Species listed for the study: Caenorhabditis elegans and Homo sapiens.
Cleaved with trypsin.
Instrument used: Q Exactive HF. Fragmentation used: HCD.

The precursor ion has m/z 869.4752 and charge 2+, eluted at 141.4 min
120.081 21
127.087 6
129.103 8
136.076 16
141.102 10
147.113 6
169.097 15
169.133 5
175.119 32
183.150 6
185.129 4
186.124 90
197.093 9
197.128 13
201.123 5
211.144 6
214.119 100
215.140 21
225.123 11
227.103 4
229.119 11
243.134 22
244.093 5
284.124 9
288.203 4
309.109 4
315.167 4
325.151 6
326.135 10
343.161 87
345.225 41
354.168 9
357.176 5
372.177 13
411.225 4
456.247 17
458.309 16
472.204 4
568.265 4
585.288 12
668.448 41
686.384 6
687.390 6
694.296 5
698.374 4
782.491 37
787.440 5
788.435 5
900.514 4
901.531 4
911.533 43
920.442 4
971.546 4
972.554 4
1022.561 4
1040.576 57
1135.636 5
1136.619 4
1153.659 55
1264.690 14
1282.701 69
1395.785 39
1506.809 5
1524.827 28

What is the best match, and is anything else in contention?
NVEIELEENPIIGIR [secure]

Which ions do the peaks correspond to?
175.119 → y1 +R
288.203 → y2 +I
345.225 → y3 +G
458.309 → y4 +I
668.448 → y6 +PI
782.491 → y7 +N
911.533 → y8 +E
1040.576 → y9 +E
1153.659 → y10 +L
1282.701 → y11 +E
1395.785 → y12 +I
1524.827 → y13 +E
214.119 → b2 +NV
343.161 → b3 +E
456.247 → b4 +I
585.288 → b5 +E
698.374 → b6 +L
1022.561 → y9-H2O
1264.690 → y11-H2O
1506.809 → y13-H2O
197.093 → b2-NH3
325.151 → b3-H2O
326.135 → b3-NH3
568.265 → b5-NH3
186.124 → a2
315.167 → a3
183.150 → int. PI-CO
201.123 → int. VE-CO
211.144 → int. PI
215.140 → int. EI-CO
225.123 → int. EI-H2O
229.119 → int. VE
243.134 → int. EI
244.093 → int. EN
354.168 → int. EIE-H2O
372.177 → int. EIE

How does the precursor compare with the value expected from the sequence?
Theoretical m/z = 869.4727, thus error = +2.9 ppm.